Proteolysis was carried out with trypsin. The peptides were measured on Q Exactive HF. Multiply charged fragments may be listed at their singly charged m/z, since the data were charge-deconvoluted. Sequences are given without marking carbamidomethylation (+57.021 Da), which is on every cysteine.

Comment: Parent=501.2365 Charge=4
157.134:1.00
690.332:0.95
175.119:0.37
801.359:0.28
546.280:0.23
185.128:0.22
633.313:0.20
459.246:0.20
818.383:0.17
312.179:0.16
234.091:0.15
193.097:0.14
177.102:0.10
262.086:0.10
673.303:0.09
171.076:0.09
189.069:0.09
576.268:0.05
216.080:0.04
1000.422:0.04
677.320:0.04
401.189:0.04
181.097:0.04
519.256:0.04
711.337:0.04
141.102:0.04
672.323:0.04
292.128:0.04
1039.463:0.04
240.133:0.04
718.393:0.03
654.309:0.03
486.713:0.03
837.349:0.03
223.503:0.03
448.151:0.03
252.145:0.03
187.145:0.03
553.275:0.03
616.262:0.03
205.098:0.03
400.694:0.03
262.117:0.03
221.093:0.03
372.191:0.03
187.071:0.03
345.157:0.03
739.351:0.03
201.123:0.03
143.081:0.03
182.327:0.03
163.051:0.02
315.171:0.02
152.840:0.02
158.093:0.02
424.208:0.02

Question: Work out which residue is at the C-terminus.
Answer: R = arginine.

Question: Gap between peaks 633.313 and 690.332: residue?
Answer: Peak-to-peak difference 57.019; matches glycine (G), residue mass 57.021.

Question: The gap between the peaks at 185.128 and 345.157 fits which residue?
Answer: Gap: 160.029 | Match: cysteine (C) with carbamidomethylation | Residue mass: 160.031

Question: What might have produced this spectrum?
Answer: ALCTGEKGFGYQGSSFHR (99%)

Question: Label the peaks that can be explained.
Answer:
| m/z | ion |
|---|---|
| 157.134 | a2+ |
| 158.093 | y1-NH3+ |
| 175.119 | y1+ |
| 177.102 | internal-GF-CO |
| 185.128 | b2+ |
| 187.071 | internal-GE |
| 193.097 | internal-GY-CO |
| 205.098 | internal-GF |
| 221.093 | internal-GY |
| 234.091 | internal-CT-CO |
| 262.086 | internal-CT |
| 262.117 | internal-GFG |
| 292.128 | internal-YQ |
| 312.179 | y2+ |
| 345.157 | b3+ |
| 372.191 | internal-GEKG |
| 400.694 | y7-H2O++ |
| 401.189 | y7-NH3++ |
| 448.151 | internal-CTGE |
| 459.246 | y3+ |
| 546.280 | y4+ |
| 633.313 | y5+ |
| 672.323 | y6-H2O+ |
| 673.303 | y6-NH3+ |
| 677.320 | y12-NH3++ |
| 690.332 | y6+ |
| 801.359 | y7-NH3+ |
| 818.383 | y7+ |

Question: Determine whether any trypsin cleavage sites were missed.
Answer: Missed sites: 1, after K7.

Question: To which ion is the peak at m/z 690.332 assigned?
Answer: m/z: 690.332 | Ion: y6+ | Description: the last 6 residues (GSSFHR), charge 1+